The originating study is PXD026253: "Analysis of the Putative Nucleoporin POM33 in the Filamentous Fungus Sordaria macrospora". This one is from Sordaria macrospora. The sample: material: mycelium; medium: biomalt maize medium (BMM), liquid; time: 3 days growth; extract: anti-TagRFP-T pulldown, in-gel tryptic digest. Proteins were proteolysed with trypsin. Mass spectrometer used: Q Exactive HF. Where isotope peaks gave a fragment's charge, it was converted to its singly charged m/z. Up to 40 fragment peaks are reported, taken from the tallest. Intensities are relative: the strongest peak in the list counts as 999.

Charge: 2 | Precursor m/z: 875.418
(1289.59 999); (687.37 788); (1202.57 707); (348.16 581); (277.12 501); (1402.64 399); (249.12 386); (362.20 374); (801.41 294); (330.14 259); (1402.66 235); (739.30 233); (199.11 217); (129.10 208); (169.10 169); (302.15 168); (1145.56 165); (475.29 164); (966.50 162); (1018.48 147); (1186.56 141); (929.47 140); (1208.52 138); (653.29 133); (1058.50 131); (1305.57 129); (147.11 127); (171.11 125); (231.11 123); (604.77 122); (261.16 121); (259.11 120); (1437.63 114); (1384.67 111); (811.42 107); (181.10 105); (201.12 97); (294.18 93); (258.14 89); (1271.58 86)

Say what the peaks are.
| m/z | ion |
|---|---|
| 1289.59 | y12 |
| 687.37 | y6 |
| 1202.57 | y11 |
| 348.16 | b3 |
| 277.12 | b2 |
| 249.12 | a2 |
| 362.20 | y3 |
| 801.41 | y7 |
| 330.14 | b3-H2O |
| 1402.66 | y13 |
| 129.10 | y1-H2O |
| 1145.56 | y10 |
| 475.29 | y4 |
| 929.47 | y8 |
| 1058.50 | y9 |
| 147.11 | y1 |
| 261.16 | y2 |
| 259.11 | b2-H2O |
| 1384.67 | y13-H2O |
| 201.12 | int(LS) |
| 258.14 | int(LSG) |
| 1271.58 | y12-H2O |

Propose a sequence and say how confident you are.
EFALSGSEQNPDITNK, 99%

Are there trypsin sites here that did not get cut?
None present.

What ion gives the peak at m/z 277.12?
Peak m/z 277.12 -> b2: the first 2 residues (EF), charge 1+.

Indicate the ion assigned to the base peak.
The ion y12 accounts for m/z 1289.59: the last 12 residues (SGSEQNPDITNK), charge 1+.